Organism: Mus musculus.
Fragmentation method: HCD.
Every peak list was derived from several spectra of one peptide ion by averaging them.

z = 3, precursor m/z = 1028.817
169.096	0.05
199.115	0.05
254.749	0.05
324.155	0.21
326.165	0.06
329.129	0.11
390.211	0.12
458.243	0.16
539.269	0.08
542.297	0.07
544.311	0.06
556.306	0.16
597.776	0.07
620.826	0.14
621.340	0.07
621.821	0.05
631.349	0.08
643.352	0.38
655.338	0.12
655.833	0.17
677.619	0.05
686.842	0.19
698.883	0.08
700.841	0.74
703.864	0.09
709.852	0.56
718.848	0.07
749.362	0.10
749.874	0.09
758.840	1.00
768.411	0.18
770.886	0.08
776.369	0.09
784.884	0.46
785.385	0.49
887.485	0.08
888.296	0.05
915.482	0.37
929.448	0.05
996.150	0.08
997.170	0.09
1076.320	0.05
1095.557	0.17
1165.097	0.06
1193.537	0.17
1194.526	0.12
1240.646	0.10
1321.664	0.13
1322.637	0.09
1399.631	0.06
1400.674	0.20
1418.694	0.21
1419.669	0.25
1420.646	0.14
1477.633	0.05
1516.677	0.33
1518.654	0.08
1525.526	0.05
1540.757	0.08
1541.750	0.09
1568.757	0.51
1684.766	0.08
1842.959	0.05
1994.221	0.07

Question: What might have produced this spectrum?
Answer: [+144.1021]-ANTLSHFPVEC[+57.0215]PAPPEPAQSS[+79.9663]PGVSQR
Estimated probability: 0.85
Not ruled out: [+144.1021]-ANTLSHFPVEC[+57.0215]PAPPEPAQS[+79.9663]SPGVSQR (0.15)

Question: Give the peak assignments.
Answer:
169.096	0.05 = int(PA)
199.115	0.05 = n/a
254.749	0.05 = n/a
324.155	0.21 = int(PPE)
326.165	0.06 = n/a
329.129	0.11 = int(C[+57.0215]PA)
390.211	0.12 = y3
458.243	0.16 = b7^2
539.269	0.08 = n/a
542.297	0.07 = n/a
544.311	0.06 = n/a
556.306	0.16 = b9^2
597.776	0.07 = n/a
620.826	0.14 = b10^2
621.340	0.07 = n/a
621.821	0.05 = n/a
631.349	0.08 = b5
643.352	0.38 = y6
655.338	0.12 = n/a
655.833	0.17 = n/a
677.619	0.05 = n/a
686.842	0.19 = n/a
698.883	0.08 = n/a
700.841	0.74 = b11^2
703.864	0.09 = n/a
709.852	0.56 = y14-H3PO4^2
718.848	0.07 = n/a
749.362	0.10 = b12^2
749.874	0.09 = b12^2 isotope
758.840	1.00 = y14^2
768.411	0.18 = b6
770.886	0.08 = n/a
776.369	0.09 = b13-NH3^2
784.884	0.46 = b13^2
785.385	0.49 = b13^2 isotope
887.485	0.08 = a7
888.296	0.05 = n/a
915.482	0.37 = b7
929.448	0.05 = n/a
996.150	0.08 = parent-H3PO4^3
997.170	0.09 = n/a
1076.320	0.05 = n/a
1095.557	0.17 = y11-H3PO4
1165.097	0.06 = n/a
1193.537	0.17 = y11
1194.526	0.12 = y11 isotope
1240.646	0.10 = b10
1321.664	0.13 = y13-H3PO4
1322.637	0.09 = n/a
1399.631	0.06 = n/a
1400.674	0.20 = b11
1418.694	0.21 = y14-H3PO4
1419.669	0.25 = n/a
1420.646	0.14 = n/a
1477.633	0.05 = n/a
1516.677	0.33 = y14
1518.654	0.08 = n/a
1525.526	0.05 = n/a
1540.757	0.08 = a13
1541.750	0.09 = a13 isotope
1568.757	0.51 = b13
1684.766	0.08 = y16
1842.959	0.05 = n/a
1994.221	0.07 = n/a

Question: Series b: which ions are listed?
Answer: b5, b6, b7, b9, b10, b11, b12 and b13.

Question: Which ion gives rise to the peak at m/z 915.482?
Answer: Identity of m/z 915.482: b7 - the first 7 residues (ANTLSHF), charge 1+.